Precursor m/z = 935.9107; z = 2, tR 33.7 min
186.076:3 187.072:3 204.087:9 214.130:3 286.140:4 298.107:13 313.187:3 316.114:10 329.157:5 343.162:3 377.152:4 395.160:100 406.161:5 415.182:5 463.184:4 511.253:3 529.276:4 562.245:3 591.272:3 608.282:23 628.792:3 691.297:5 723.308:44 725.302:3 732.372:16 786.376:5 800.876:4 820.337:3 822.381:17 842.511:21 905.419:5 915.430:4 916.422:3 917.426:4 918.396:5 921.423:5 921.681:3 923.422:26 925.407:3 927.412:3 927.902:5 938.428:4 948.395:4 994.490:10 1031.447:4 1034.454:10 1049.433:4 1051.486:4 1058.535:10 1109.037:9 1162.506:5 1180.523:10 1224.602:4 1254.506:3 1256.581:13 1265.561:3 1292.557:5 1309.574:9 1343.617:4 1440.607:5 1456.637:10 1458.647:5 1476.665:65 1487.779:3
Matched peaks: y2 +C(triox)K at 298.11, y3 +P at 395.16, y5 +GR at 608.28, y6 +D at 723.31, y7 +V at 822.38, y8 +T at 923.42, y9 +Q at 1051.49, y10 +E at 1180.52, y11 +E at 1309.57, y12 +F at 1456.64, b3 +VGE at 286.14, b4 +E at 415.18, b5 +F at 562.25, b6 +E at 691.30, b7 +E at 820.34, b8 +Q at 948.40, b9 +T at 1049.43, b13 at 1476.67, y3-H2O at 377.15, y8-H2O at 905.42, y9-NH3 at 1034.45, y10-H2O at 1162.51, y11-NH3 at 1292.56, b9-H2O at 1031.45, b13-H2O at 1458.65, p-NH3^2 at 927.41, int GE at 187.07, int GR at 214.13, int GEE at 316.11, int DGR at 329.16, int EEF at 406.16, int GEEF at 463.18
Call: VGEEFEEQTVDGRPC(triox)K, 0.85
Chemical formula: C76H119N21O32S | Theoretical neutral mass: 1869.8051 Da | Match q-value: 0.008 | Protein: Cellular retinoic acid-binding protein 2 (CRABP2, P29373) | Location: 68-83 | Observed mass: 1869.807 Da | Residues whose order the peaks leave open: V1-E3, G12-R13, C15-K16

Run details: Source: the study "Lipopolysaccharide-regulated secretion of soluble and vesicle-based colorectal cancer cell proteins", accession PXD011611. Material from Homo sapiens was analysed. Sample conditions: health: colorectal cancer. Protease for the digest: trypsin. Peptides were fragmented with HCD and the spectra were recorded on Q Exactive.